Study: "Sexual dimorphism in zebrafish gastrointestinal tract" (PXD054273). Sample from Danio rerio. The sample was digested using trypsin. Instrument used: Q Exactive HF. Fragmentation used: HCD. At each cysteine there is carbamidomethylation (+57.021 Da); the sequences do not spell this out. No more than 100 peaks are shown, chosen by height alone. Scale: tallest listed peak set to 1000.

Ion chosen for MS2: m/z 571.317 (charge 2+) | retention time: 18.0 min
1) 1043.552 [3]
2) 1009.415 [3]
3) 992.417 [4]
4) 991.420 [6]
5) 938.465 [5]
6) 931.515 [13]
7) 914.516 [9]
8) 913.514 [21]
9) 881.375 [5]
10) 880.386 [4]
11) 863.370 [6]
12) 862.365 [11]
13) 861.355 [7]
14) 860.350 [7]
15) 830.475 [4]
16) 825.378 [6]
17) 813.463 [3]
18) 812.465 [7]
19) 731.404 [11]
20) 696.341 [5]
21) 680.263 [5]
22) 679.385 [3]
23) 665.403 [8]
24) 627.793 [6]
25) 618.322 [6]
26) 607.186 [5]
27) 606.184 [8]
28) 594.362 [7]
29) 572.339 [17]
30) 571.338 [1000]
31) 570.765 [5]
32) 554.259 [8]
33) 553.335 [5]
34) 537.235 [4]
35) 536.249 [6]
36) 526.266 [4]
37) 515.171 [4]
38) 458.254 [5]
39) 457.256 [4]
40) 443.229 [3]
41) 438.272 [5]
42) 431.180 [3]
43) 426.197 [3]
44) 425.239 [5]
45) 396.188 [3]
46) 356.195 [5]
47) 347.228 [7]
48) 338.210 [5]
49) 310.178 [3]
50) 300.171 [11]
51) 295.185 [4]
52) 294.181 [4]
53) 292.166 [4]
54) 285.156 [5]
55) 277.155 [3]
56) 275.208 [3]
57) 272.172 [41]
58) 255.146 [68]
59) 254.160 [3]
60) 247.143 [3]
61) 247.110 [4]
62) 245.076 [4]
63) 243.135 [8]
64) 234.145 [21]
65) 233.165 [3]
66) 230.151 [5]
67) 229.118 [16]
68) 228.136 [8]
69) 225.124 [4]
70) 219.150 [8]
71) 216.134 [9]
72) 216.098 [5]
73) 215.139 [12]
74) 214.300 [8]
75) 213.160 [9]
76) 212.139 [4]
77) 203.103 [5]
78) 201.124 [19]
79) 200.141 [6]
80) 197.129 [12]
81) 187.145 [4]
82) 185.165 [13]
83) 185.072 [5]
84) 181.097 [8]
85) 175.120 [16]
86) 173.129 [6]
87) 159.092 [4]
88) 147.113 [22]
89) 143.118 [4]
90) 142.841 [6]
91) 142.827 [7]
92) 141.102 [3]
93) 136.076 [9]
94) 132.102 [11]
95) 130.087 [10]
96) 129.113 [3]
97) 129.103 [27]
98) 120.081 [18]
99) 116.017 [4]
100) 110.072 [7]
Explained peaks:
y1+ +K 147.11
y2+ +K 275.21
y3+ +Y 438.27
y5+ +GV 594.36
y6+ +A 665.40
y7+ +F 812.47
y8+ +T 913.51
y8++ 457.26
b2+ +VE 229.12
y1-H2O+ 129.10
y1-NH3+ 130.09
a2+ 201.12
F immonium 120.08
Y immonium 136.08
y7+ iso1 813.46
y8+ iso1 914.52
Top candidate: VETFAGVYKK
Confidence: 0.99
Elemental formula: C54H84N12O15
Matched intensity: 10%
Bond coverage: 7 of 9
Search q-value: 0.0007
Protein's organism: Danio rerio
Observed mass: 1140.619 Da